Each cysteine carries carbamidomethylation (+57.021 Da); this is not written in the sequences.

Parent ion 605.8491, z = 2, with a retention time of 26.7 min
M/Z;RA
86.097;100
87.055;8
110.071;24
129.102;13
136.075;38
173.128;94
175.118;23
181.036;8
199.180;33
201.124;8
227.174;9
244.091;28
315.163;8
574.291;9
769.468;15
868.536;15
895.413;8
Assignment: GDAVVGAIKQPR
Reliability: 0.90
Alternative assignments: none in contention
Molecular formula: C52H91N17O16; Calculated monoisotopic mass: 1209.6830 Da; Precursor mass error: +0.6 ppm; Explained intensity: 41%; Backbone bonds with an ion: 4 of 11; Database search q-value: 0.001; Source protein: Transcription termination factor Rho (rho, A0A2T7W412); Precursor neutral mass: 1209.684 Da; Order not fixed by the main ion series: G1-A3, G6-P11
Fragment matches: 86.097 -> immonium L/I | 175.118 -> y1 | 244.091 -> b3 | 769.468 -> y7 | 868.536 -> y8

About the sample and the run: In terms of species, the sample is from Microbacterium sp. LEw-1055. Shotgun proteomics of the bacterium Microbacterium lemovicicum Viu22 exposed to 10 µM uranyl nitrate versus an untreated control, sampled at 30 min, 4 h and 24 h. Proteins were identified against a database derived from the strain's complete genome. Sample conditions: strain: Viu22. Digestion enzyme: trypsin. Source instrument: Q Exactive HF.